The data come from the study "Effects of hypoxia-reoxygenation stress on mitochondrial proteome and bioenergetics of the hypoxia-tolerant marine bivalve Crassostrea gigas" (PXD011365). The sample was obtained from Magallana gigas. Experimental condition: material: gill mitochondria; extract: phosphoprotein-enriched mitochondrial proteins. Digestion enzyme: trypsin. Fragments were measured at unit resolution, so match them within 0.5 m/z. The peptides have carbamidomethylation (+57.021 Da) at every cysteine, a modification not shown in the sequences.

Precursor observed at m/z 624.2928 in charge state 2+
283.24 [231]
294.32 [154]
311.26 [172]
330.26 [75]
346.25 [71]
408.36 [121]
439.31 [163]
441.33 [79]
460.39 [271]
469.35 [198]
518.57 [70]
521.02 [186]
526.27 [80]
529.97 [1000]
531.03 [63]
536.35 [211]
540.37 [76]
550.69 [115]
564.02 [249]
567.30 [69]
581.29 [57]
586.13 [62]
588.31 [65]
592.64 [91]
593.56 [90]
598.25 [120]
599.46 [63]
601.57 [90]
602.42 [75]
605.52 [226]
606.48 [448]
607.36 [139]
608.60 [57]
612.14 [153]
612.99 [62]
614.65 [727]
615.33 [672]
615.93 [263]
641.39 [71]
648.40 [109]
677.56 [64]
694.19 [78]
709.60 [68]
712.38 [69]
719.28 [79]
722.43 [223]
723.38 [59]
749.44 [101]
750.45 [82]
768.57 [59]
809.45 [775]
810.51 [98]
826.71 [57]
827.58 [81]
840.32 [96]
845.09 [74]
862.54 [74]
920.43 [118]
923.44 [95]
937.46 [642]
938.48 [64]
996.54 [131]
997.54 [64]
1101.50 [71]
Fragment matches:
| m/z | ion |
|---|---|
| 294.32 | y2 |
| 408.36 | y3 |
| 536.35 | y4 |
| 722.43 | y5 |
| 809.45 | y6 |
| 937.46 | y7 |
| 469.35 | y7++ |
| 311.26 | b2 |
| 439.31 | b3 |
| 526.27 | b4 |
| 712.38 | b5 |
| 840.32 | b6 |
| 1101.50 | b8 |
| 283.24 | a2 |
| 615.33 | p-H2O++ |
| 723.38 | y5 M+1 |
| 810.51 | y6 M+1 |
| 938.48 | y7 M+1 |
Ranked matches:
  FYQSWQNFK (confident)
Calculated monoisotopic mass: 1246.5771 Da
Intensity explained: 39%
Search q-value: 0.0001
Neutral mass: 1246.571 Da